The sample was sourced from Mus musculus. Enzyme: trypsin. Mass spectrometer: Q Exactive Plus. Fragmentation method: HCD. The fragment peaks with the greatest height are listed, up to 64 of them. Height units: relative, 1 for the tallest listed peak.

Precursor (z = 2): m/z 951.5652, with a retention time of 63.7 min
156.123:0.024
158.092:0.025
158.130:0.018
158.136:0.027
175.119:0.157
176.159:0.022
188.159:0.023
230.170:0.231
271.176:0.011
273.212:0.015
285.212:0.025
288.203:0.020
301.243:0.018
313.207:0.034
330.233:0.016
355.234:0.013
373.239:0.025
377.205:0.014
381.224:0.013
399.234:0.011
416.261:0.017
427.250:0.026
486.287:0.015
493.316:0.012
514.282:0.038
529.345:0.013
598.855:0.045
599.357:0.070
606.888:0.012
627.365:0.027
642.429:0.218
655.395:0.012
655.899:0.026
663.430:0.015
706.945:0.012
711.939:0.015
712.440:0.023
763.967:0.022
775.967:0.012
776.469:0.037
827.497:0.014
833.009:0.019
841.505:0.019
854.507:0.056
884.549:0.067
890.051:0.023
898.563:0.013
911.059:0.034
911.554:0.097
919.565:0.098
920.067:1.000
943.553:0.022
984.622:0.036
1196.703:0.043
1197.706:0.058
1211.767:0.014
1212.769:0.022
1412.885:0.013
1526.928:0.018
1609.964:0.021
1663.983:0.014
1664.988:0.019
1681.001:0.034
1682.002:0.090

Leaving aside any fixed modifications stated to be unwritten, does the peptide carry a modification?
The answer is yes: a TMT 6/10/11-plex tag on the N-terminus, oxidation on M1 and a TMT 6/10/11-plex tag on K5.

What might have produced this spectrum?
* (tmt)-M(ox)NSIK(tmt)PDLIQLR (99%)

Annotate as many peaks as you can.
{"cleaved tag": 230.17, "y5": 642.43, "y1": 175.12, "prec-64^2+": 919.57, "b7-64 13C": 1197.71, "y7": 854.51, "b7-64": 1196.70, "b3-64": 514.28, "b5-64": 984.62, "b4-64": 627.37, "b2-64": 427.25, "y1-17": 158.09, "y2": 288.20, "y3": 416.26, "y8": 1211.77, "b1": 377.21, "y4": 529.35, "y2-17": 271.18, "y3-17": 399.23}

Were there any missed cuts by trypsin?
None present.

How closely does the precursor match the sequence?
Expected m/z 951.5660; deviation -0.8 ppm.

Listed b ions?
b1.

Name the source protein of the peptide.
Phosphatidylinositol 3-kinase regulatory subunit gamma (Pik3r3, Q64143), residues 295 to 306 (shared; other genes: 3).